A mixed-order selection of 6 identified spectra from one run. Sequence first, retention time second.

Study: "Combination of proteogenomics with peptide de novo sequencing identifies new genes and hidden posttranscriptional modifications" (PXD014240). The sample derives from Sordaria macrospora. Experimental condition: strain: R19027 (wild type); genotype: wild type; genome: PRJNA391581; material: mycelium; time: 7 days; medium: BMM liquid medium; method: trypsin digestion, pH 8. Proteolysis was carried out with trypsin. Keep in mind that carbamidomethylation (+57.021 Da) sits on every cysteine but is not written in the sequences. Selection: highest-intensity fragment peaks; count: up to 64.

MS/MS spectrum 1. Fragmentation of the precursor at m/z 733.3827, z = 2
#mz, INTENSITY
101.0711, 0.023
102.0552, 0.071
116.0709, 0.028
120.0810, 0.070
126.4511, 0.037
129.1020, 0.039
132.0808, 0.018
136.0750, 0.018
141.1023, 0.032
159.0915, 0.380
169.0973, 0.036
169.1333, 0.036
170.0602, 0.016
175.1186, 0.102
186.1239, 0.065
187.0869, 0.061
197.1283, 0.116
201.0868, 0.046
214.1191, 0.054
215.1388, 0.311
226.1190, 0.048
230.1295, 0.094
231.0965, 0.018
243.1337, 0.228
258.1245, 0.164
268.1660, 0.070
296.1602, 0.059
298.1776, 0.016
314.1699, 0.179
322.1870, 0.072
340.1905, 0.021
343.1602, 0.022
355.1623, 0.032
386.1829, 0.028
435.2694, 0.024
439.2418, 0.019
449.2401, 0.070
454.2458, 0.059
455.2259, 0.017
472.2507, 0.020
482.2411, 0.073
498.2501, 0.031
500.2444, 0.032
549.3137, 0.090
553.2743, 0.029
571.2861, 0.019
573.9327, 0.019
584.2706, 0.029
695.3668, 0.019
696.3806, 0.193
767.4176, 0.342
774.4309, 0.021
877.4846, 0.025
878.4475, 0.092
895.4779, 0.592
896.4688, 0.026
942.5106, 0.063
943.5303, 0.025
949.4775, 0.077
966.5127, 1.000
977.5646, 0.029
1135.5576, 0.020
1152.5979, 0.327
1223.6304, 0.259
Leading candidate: ELAWAQAFNIFR
Confidence: high
Peak labels: Imm-Q (101.07), a1 (102.06), Imm-F (120.08), Imm-W (159.09), y1 (175.12), a2 (215.14), internal-AW-CO (230.13), b2 (243.13), internal-AW (258.12), b3-H2O (296.16), b3 (314.17), y2 (322.19), internal-WAQ (386.18), y3 (435.27), a4 (472.25), b4-H2O (482.24), b4 (500.24), y4 (549.31), b5-H2O (553.27), b5 (571.29), y5 (696.38), y6 (767.42), y7-NH3 (878.45), y7 (895.48), y8 (966.51), y9-NH3 (1135.56), y9 (1152.60), y10 (1223.63)
Recorded at 94.3 min

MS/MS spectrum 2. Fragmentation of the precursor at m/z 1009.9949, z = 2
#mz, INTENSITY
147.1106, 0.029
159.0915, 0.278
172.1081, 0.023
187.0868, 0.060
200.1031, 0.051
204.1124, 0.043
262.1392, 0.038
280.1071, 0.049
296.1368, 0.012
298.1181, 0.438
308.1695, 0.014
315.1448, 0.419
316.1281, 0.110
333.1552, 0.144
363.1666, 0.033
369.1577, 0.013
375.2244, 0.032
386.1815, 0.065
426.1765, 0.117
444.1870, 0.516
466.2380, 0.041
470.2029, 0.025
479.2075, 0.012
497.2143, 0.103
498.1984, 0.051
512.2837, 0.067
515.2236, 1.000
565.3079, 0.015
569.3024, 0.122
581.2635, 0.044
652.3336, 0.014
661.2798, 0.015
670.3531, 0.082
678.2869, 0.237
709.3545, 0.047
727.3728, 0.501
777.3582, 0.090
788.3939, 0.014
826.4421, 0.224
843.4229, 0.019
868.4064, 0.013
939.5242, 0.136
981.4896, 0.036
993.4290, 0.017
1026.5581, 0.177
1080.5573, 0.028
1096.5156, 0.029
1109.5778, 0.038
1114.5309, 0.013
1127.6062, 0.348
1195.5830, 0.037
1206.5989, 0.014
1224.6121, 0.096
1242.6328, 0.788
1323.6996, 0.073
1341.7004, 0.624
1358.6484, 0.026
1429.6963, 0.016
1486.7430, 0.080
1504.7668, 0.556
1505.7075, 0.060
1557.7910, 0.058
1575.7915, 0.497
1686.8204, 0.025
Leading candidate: [Acetyl]-SWQAYVDTSLVGTGHLDK
Confidence: high
Peak labels: y1 (147.11), Imm-W (159.09), internal-QA-CO (172.11), internal-QA (200.10), y2 (262.14), internal-TGH (296.14), b2-H2O (298.12), internal-GHL (308.17), internal-WQ (315.14), b2 (316.13), internal-QAY (363.17), y3 (375.22), internal-WQA (386.18), b3-H2O (426.18), b3 (444.19), b4-H2O (497.21), b4-NH3 (498.20), y4 (512.28), b4 (515.22), y5 (569.30), y6-H2O (652.33), y6 (670.35), b5 (678.29), y7-H2O (709.35), y7 (727.37), b6 (777.36), y15++ (788.39), y8 (826.44), y16-H2O++ (843.42), y9 (939.52), b8 (993.43), y10 (1026.56), y11 (1127.61), y12-H2O (1224.61), y12 (1242.63), y13-H2O (1323.70), y13 (1341.70), y14-H2O (1486.74), y14 (1504.77), y15-H2O (1557.79), y15 (1575.79), y16-NH3 (1686.82)
Recorded at 80.5 min

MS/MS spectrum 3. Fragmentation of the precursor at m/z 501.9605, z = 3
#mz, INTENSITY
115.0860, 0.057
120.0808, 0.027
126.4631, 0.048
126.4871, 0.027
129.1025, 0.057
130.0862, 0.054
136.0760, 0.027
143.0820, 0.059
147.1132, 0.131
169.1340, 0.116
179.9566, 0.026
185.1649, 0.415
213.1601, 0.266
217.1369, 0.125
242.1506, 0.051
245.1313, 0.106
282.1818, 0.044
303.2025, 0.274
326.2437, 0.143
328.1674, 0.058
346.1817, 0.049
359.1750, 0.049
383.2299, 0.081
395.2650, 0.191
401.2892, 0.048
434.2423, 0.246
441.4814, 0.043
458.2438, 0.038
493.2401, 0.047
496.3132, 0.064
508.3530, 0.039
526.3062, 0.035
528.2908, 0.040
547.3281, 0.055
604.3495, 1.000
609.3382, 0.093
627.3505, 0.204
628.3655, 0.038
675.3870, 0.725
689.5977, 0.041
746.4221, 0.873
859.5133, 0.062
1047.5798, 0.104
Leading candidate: VILMTSIAAGLMGVK
Confidence: high
Peak labels: internal-AA-CO (115.09), y1-H2O (129.10), y1-NH3 (130.09), internal-AA (143.08), y1 (147.11), a2 (185.16), b2 (213.16), internal-LM-CO (217.14), internal-AGL (242.15), internal-LM (245.13), y3 (303.20), b3 (326.24), internal-LMT-H2O (328.17), internal-LMT (346.18), internal-GLMG (359.18), y4 (434.24), y5 (547.33), y6 (604.35), b6-H2O (627.35), y7 (675.39), y8 (746.42), y9 (859.51), y11 (1047.58)
Recorded at 89.0 min

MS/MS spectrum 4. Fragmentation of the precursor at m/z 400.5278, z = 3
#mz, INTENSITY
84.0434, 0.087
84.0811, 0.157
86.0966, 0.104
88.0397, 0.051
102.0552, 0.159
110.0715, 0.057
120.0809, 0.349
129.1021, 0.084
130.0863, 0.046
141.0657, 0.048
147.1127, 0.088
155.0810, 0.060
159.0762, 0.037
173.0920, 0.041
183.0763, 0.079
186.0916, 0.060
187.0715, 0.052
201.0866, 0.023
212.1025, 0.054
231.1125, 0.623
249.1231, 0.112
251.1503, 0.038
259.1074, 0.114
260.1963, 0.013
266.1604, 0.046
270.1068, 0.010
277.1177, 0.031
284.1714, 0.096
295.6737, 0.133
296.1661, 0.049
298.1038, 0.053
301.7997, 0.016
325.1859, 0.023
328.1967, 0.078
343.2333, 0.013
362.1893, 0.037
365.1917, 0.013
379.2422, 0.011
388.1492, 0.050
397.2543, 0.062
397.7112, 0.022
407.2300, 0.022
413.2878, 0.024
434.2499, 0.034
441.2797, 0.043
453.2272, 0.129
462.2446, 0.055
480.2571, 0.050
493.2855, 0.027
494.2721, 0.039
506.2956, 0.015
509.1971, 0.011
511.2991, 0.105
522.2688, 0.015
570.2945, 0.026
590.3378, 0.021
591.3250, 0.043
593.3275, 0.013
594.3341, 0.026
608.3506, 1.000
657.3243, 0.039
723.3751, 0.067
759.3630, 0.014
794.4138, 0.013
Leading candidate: EFEADPNLHK
Confidence: high
Peak labels: Imm-E-H2O (84.04), Imm-K-NH3 (84.08), Imm-L/I (86.10), Imm-D (88.04), a1 (102.06), Imm-H (110.07), Imm-F (120.08), y1-H2O (129.10), y1-NH3 (130.09), y1 (147.11), internal-AD-CO (159.08), internal-EA-CO (173.09), internal-EA-H2O (183.08), internal-AD (187.07), internal-EA (201.09), internal-PN (212.10), a2 (249.12), internal-LH (251.15), b2-H2O (259.11), y2-H2O (266.16), b2 (277.12), y2 (284.17), y5-NH3++ (296.17), internal-PNL (325.19), y6++ (362.19), internal-NLH (365.19), y3-H2O (379.24), b3-H2O (388.15), y3 (397.25), y7++ (397.71), y8-H2O++ (453.23), internal-PNLH (462.24), y4-H2O (493.29), y4-NH3 (494.27), y4 (511.30), y5-NH3 (591.33), y5 (608.35), y6 (723.38), y7 (794.41)
Probable second peptide in the scan: KAGAITSYM[Oxidation]IK, 3+, precursor 400.22. Ions: y2 (260.20), b4 (328.20), y3 (407.23), b5 (441.28), y4 (570.29), y5 (657.32)
Recorded at 17.4 min

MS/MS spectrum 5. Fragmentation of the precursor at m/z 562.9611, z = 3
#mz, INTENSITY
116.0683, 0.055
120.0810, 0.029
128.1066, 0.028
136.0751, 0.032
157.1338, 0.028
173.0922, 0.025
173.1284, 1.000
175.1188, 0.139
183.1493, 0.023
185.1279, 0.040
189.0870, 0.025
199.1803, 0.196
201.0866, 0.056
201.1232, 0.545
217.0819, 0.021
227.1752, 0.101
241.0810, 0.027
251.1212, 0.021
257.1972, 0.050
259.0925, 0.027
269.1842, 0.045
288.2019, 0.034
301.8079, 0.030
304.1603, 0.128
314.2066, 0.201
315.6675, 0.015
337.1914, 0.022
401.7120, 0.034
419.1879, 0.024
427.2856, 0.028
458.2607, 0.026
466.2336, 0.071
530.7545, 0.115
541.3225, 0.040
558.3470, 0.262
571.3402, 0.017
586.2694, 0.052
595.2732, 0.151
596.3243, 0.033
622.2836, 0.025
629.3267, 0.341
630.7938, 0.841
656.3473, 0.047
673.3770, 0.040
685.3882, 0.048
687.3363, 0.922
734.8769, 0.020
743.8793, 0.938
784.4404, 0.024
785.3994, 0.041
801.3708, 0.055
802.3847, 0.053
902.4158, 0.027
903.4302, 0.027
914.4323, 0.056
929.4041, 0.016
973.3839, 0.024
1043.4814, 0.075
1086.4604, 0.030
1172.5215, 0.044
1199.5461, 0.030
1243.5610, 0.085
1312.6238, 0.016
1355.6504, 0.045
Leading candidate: SLLLAEEEEDNRLR
Confidence: high
Peak labels: internal-LA-CO (157.13), internal-AE-CO (173.09), a2 (173.13), y1 (175.12), internal-LA (185.13), internal-LL-CO (199.18), internal-AE (201.09), b2 (201.12), internal-LL (227.18), internal-EE-H2O (241.08), internal-EE (259.09), y2 (288.20), b3 (314.21), y5++ (337.19), y6++ (401.71), y7++ (466.23), y8++ (530.75), y4-NH3 (541.32), y4 (558.35), y9-H2O++ (586.27), y9++ (595.27), y10-NH3++ (622.28), y10++ (630.79), y5-NH3 (656.35), y5 (673.38), y11++ (687.34), y12-H2O++ (734.88), y12++ (743.88), y7-NH3 (914.43), y8-NH3 (1043.48), y9-NH3 (1172.52), b11 (1243.56), y11-H2O (1355.65)
Recorded at 41.0 min

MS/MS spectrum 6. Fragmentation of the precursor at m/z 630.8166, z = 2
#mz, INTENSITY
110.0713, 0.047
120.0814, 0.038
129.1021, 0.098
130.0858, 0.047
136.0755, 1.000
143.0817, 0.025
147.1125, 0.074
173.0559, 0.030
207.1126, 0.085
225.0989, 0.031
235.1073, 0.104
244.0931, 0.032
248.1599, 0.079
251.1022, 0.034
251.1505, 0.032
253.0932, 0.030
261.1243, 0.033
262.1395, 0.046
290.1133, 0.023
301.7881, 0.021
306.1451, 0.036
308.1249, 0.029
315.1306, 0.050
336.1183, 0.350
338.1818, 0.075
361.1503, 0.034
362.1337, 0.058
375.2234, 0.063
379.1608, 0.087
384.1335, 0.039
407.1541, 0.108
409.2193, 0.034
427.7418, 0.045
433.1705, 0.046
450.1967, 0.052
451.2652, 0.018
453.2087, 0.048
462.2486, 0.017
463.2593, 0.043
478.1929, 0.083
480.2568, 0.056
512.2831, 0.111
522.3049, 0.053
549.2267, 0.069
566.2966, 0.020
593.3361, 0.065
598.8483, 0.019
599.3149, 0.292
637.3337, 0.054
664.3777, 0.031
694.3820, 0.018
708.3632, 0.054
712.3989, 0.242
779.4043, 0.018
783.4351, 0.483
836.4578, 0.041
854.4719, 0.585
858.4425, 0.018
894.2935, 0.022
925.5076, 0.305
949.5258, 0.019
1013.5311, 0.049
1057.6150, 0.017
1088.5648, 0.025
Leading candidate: GDYAAAISHLDK
Confidence: high
Peak labels: Imm-H (110.07), y1-H2O (129.10), y1-NH3 (130.09), Imm-Y (136.08), internal-AA (143.08), y1 (147.11), b2 (173.06), internal-YA-CO (207.11), internal-SH (225.10), internal-YA (235.11), internal-HL (251.15), y2 (262.14), internal-YAA (306.15), a3 (308.12), b3 (336.12), internal-ISH (338.18), y3 (375.22), a4 (379.16), b4 (407.15), internal-AISH (409.22), y8++ (427.74), a5 (450.20), internal-ISHL (451.27), internal-SHLD (453.21), y9++ (463.26), b5 (478.19), y4 (512.28), b6 (549.23), y5 (599.31), y6-H2O (694.38), y6 (712.40), y7 (783.44), y8-H2O (836.46), y8 (854.47), y9 (925.51), y10 (1088.56)
Recorded at 31.8 min